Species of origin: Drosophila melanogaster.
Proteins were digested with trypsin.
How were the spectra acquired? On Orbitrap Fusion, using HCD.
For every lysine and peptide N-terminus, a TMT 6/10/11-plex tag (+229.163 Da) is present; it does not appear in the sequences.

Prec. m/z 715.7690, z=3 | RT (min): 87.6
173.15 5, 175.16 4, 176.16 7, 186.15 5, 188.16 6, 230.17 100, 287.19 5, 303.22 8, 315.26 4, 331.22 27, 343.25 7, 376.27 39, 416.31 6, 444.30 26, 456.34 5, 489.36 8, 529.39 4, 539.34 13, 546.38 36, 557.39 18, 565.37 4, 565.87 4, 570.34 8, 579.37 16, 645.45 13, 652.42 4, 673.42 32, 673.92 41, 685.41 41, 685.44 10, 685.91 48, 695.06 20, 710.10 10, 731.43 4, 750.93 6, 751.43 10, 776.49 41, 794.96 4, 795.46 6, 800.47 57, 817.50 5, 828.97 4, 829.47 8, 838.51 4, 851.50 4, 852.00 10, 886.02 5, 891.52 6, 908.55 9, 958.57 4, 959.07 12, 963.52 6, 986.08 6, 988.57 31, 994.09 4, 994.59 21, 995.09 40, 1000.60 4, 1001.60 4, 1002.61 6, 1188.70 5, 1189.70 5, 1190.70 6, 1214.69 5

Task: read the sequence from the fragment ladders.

The precursor, m/z 715.7690 with charge state 3+, has neutral mass 2144.285 Da.

The y-ion series, read from the C-terminus, with a start of 19.018 (water plus a proton):
y1 376.27: +357.25 = K(+229.16)
y2 489.36: +113.09 = L/I
y3 546.38: +57.02 = G
y4 645.45: +99.07 = V
y5 776.49: +131.04 = M
y6 891.52: +115.03 = D
y7 988.57: +97.05 = P
Spacing between the final y ion and MH+: 1156.72 = a gap that this step does not resolve

Stepping through the b ions from the N-terminus, beginning from a proton (1.007):
b1 331.22: +330.21 = T with the terminal +229.16
b2 444.30: +113.08 = L/I
b3 557.39: +113.09 = L/I
b4 685.44: +128.05 = Q
b5 800.47: +115.03 = D

From b 800.47, y 988.57 and the neutral mass: 357.26 = K(+229.16)

Matched to TLLQDKPDMVGLK, 2144.285 Da calc. The mass differences alone cannot distinguish L from I.

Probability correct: 0.99
Assigned peaks:
- 230.17: whole tag
- 303.22: a1
- 331.22: b1
- 376.27: y1
- 416.31: a2
- 444.30: b2
- 489.36: y2
- 529.39: a3
- 546.38: y3
- 557.39: b3
- 570.34: internal DKP
- 579.37: b6++
- 645.45: y4
- 673.42: y8++
- 673.92: y8++ isotope
- 685.41: b8++
- 685.44: b4
- 685.91: b8++ isotope
- 710.10: precursor-NH3+++
- 750.93: b9++
- 751.43: b9++ isotope
- 776.49: y5
- 794.96: y10++
- 795.46: y10++ isotope
- 800.47: b5
- 828.97: b11++
- 851.50: y11++
- 891.52: y6
- 988.57: y7